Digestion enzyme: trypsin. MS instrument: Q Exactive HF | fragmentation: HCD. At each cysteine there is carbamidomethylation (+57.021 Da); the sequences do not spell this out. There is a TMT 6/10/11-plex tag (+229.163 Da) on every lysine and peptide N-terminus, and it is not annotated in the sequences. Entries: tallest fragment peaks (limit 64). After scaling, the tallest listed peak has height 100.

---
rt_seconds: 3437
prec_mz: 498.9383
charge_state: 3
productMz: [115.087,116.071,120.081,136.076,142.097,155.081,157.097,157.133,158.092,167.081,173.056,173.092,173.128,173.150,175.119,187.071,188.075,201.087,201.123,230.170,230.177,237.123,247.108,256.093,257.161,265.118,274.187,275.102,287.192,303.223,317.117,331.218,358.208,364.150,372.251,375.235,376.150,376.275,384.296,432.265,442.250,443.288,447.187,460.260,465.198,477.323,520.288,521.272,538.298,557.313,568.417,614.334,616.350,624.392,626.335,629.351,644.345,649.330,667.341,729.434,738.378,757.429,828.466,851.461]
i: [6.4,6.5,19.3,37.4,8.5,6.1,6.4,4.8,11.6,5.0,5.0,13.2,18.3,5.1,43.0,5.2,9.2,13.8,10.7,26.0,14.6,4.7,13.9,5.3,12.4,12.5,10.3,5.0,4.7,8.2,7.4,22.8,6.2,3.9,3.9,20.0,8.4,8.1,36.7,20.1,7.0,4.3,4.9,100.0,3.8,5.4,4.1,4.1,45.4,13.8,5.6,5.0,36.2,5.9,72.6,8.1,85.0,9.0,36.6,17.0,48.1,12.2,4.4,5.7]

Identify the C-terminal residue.
Arginine (R).

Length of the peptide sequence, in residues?
Residue count: 11.

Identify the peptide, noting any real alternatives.
1. TEPSIAEYTVR (confident)

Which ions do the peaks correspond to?
Y immonium	136.076
y1-NH3	158.092
internal AE-CO	173.092
internal SI-CO	173.128
y1	175.119
internal AE	201.087
internal SI	201.123
cleaved tag	230.170
internal YT-CO	237.123
internal YT-H2O	247.108
y2-NH3	257.161
internal YT	265.118
y2	274.187
a1	303.223
b1	331.218
y3-NH3	358.208
internal AEY	364.150
y3	375.235
a2	432.265
b2-H2O	442.250
b2	460.260
internal AEYT	465.198
y4-H2O	520.288
y4-NH3	521.272
y4	538.298
b3	557.313
a4	616.350
b4-H2O	626.335
b4	644.345
y5-H2O	649.330
y5	667.341
a5	729.434
y6	738.378
b5	757.429
b6	828.466
y7	851.461

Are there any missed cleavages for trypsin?
Missed cleavages: none.